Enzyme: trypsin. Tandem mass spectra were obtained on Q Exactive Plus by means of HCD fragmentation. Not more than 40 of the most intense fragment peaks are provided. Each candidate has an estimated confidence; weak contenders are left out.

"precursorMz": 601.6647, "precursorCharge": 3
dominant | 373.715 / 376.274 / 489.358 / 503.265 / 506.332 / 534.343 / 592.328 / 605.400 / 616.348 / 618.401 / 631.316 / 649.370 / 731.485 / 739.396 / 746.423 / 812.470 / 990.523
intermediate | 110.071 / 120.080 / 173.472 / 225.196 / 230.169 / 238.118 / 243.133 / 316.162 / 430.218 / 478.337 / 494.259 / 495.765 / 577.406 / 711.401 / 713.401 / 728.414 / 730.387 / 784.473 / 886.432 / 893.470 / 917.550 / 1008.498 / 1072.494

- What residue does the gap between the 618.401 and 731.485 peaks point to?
  Spacing 113.084 -> leucine or isoleucine (L/I), residue mass 113.084.

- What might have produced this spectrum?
  1) [TMT6plex]-FGTGFM[Oxidation]GELELK[TMT6plex] (firm, 99%)

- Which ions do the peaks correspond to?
  imm F (120.080), intact tag (230.169), y1 (376.274), y2 (489.358), b4 (592.328), y3 (618.401), a5 (711.401), y4 (731.485), b5 (739.396), b6 (886.432), y6 (917.550), b8-CH4SO (1008.498), b8 (1072.494)

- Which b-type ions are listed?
  b4, b5, b6 and b8.

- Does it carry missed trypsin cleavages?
  No site was missed.